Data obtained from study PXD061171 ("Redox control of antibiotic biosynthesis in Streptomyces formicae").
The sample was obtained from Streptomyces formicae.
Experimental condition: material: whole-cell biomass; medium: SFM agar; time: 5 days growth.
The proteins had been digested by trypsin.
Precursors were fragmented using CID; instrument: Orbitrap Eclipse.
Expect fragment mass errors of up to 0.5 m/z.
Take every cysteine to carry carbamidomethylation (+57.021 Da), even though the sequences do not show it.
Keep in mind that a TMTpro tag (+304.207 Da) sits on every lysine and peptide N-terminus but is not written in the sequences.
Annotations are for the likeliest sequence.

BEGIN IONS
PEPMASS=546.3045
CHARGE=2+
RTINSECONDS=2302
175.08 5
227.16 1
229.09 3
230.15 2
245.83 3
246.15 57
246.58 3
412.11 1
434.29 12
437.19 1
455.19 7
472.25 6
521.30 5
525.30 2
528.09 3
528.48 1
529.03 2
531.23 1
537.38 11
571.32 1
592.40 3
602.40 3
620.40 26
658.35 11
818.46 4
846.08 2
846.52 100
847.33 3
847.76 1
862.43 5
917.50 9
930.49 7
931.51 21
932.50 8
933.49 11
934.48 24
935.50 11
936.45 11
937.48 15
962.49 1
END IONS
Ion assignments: 175.08 y1, 229.09 y2-NH3, 246.15 y2, 434.29 b1, 455.19 y4-NH3, 472.25 y4, 521.30 b2, 537.38 prec-H2O++, 592.40 a3, 602.40 b3-H2O, 620.40 b3, 658.35 y6, 818.46 a5, 846.52 b5, 847.33 b5 13C, 917.50 b6
Sequence: ESVPEAR (99%)
Elemental formula: C40[13C]7H79N11[15N]2O16; Calculated mass: 1090.5943 Da; Matched intensity: 66%; Bond coverage: 5 of 6; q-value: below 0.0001; From protein: VWFA domain-containing protein (KY5_4166c, A0A291QCI0); Position in protein: 17-23; Taxon: Streptomyces formicae; Order not shown by the fragments: P4-E5